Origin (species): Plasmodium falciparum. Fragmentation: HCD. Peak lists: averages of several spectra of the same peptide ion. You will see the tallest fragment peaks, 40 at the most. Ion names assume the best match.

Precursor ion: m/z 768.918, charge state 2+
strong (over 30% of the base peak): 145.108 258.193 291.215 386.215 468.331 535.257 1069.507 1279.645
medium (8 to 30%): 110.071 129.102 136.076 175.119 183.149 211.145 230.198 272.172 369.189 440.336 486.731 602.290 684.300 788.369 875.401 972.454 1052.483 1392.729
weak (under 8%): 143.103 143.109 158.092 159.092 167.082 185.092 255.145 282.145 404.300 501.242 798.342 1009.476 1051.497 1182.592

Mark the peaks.
y1+ +R	175.119
y2+ +P	272.172
y3+ +N	386.215
y4+ +D	501.242
y5+ +T	602.290
y6+ +W	788.369
y7+ +S	875.401
y8+ +P	972.454
y8++	486.731
y9+ +P	1069.507
y9++	535.257
y10+ +L	1182.592
y11+ +P	1279.645
b1+ +[iTRAQ4plex]-I	258.193
b3+ +PL	468.331
y1-NH3+	158.092
y2-NH3+	255.145
y3-NH3+	369.189
y9-H2O+	1051.497
y9-NH3+	1052.483
a1+	230.198
a3+	440.336
internal-PS-H2O	167.082
internal-PL-CO	183.149
internal-PS	185.092
internal-PL	211.145
internal-PPS	282.145
internal-PPSWTD	684.300
imm. W	159.092
cleaved tag	145.108

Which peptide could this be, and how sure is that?
[iTRAQ4plex]-IPLPPSWTDNPR
Confidence: confident, 99%

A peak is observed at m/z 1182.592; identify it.
mz=1182.592; ion=y10+; description=the last 10 residues (LPPSWTDNPR), charge 1+

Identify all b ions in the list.
b1 and b3.

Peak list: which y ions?
y1, y2, y3, y4, y5, y6, y7, y8, y9, y10 and y11.